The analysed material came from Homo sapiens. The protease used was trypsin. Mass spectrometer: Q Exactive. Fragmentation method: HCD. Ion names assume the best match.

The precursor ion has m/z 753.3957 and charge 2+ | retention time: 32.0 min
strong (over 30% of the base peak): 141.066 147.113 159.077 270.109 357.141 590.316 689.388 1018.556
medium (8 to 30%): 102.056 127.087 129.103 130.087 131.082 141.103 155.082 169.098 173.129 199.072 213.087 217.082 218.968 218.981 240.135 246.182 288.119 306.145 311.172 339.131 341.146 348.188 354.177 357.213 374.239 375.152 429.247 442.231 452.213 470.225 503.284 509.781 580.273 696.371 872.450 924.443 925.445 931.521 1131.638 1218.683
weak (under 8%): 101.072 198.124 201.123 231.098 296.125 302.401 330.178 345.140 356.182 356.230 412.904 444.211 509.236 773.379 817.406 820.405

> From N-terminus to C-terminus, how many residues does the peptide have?
13 amino acid residues.

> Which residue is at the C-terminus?
The residue is lysine (K).

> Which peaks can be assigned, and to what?
| m/z | ion |
|---|---|
| 1018.556 | y8 |
| 270.109 | b3-H2O |
| 590.316 | y5 |
| 357.141 | b4-H2O |
| 689.388 | y6 |
| 147.113 | y1 |
| 159.077 | b2 |
| 141.066 | b2-H2O |
| 931.521 | y7 |
| 102.056 | imm E |
| 375.152 | b4 |
| 246.182 | y2 |
| 131.082 | a2 |
| 217.082 | int(ES) |
| 173.129 | int(SI-CO) |
| 130.087 | y1-NH3 |
| 199.072 | int(ES-H2O) |
| 509.781 | y8^2 |
| 213.087 | int(TE-H2O) |
| 429.247 | int(SK(+114.04)V) |
| 129.103 | y1-H2O |
| 1218.683 | y10 |
| 1131.638 | y9 |
| 503.284 | y4 |
| 470.225 | b5-H2O |
| 374.239 | y3 |
| 357.213 | y3-NH3 |
| 288.119 | b3 |
| 345.140 | int(SEQ) |
| 330.178 | int(SK(+114.04)) |
| 231.098 | int(TE) |
| 201.123 | int(SI) |
| 101.072 | imm Q |
| 356.230 | y3-H2O |
| 817.406 | b7 |
| 444.211 | int(VSEQ) |

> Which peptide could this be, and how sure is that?
GTESISK(+114.04)VSEQVK
ID confidence: 99%

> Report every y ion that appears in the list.
y1, y2, y3, y4, y5, y6, y7, y8, y9 and y10.

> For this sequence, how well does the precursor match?
The m/z calculates to 753.3939, so the error is +2.4 ppm.

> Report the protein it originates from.
Peptidyl-prolyl cis-trans isomerase FKBP3 (FKBP3, Q00688), residues 74 to 86.

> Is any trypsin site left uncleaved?
Zero missed sites.